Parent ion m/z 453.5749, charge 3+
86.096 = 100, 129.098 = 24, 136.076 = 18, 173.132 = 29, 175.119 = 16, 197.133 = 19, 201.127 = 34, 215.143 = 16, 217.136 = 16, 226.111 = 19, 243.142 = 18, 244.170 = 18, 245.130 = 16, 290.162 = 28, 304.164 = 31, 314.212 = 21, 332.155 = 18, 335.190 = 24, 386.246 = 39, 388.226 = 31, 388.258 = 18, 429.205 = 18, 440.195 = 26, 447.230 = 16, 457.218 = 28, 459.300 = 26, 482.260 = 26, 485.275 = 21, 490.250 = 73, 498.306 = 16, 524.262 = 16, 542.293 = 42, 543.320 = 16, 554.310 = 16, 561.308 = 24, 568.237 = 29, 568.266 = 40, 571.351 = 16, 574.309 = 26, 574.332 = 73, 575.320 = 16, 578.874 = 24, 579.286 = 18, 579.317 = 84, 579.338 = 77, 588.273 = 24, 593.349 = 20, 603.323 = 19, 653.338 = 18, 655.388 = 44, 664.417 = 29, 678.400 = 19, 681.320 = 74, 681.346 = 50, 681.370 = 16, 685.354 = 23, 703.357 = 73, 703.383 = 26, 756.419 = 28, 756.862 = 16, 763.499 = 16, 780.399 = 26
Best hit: [-17.0265]-QRGDQLVPFSTK, probable, 95%
Mods: cyclisation to pyroglutamate on the N-terminus
Molecular formula: C60H95N17O19
Monoisotopic mass: 1357.6990 Da
Error: +2.8 ppm
Explained intensity: 26%
From protein: Transmembrane protein 43 (TMEM43, Q9BTV4)
Position in protein: 267-278
Order taken from the database: Q1-D4, S10-K12
Interpreted peaks: 86.096 Imm-L/I | 290.162 y5(2+) | 335.190 y3 | 440.195 b4 | 457.218 int(RGDQ) | 482.260 y4 | 561.308 y5-18 | 568.237 b5 | 579.317 y5 | 653.338 a6 | 681.320 b6 | 780.399 b7

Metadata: Material from Homo sapiens was analysed. Sample details: strain: 585A1 induced pluripotent stem cell line; material: cells. Protein digestion was performed with trypsin. The experiment used TripleTOF 5600 as its mass spectrometer.